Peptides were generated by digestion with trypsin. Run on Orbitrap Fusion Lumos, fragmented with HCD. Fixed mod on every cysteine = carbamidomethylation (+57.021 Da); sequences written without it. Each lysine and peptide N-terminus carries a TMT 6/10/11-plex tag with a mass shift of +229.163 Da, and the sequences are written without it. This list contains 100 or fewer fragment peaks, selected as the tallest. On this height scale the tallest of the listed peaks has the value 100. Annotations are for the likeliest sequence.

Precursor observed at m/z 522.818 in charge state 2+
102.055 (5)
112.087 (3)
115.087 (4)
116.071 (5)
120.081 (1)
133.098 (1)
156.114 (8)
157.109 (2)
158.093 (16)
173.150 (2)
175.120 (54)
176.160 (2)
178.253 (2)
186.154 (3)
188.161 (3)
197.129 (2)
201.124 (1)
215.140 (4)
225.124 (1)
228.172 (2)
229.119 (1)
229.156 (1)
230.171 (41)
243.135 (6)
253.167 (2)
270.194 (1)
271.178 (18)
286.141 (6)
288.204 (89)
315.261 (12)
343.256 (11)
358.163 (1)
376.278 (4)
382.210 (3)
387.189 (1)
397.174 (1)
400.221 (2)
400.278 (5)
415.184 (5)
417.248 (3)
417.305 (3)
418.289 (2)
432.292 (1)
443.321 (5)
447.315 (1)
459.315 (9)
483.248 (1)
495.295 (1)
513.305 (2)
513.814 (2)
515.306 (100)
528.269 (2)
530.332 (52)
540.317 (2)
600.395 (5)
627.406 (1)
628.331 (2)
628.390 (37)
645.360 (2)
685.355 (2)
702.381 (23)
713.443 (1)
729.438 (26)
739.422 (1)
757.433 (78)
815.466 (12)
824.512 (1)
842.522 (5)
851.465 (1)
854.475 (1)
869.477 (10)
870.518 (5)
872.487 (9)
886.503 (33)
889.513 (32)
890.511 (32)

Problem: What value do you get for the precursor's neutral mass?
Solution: The value is 1043.621 Da, the product of (m/z − 1.00728) and 2.

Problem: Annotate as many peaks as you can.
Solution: 175.120: y1; 288.204: y2; 417.248: y3; 530.332: y4; 645.360: y5; 702.381: y6; 343.256: b1; 400.278: b2; 515.306: b3; 628.390: b4; 757.433: b5; 870.518: b6; 157.109: y1-H2O; 158.093: y1-NH3; 270.194: y2-H2O; 271.178: y2-NH3; 400.221: y3-NH3; 513.305: y4-NH3; 628.331: y5-NH3; 685.355: y6-NH3; 739.422: b5-H2O; 315.261: a1; 600.395: a4; 729.438: a5; 842.522: a6; 513.814: precursor-H2O^2+; 201.124: int(DL-CO); 215.140: int(LE-CO); 225.124: int(LE-H2O); 229.119: int(DL); 243.135: int(LE); 286.141: int(GDL); 358.163: int(DLE); 415.184: int(GDLE); 102.055: E immonium; 112.087: R-NH3 immonium; 230.171: intact tag

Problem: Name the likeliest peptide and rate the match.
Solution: IGDLELR
Conf.: almost certain, 99%

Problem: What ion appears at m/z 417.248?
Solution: Peak at m/z 417.248, assigned y3: the last 3 residues (ELR), charge 1+.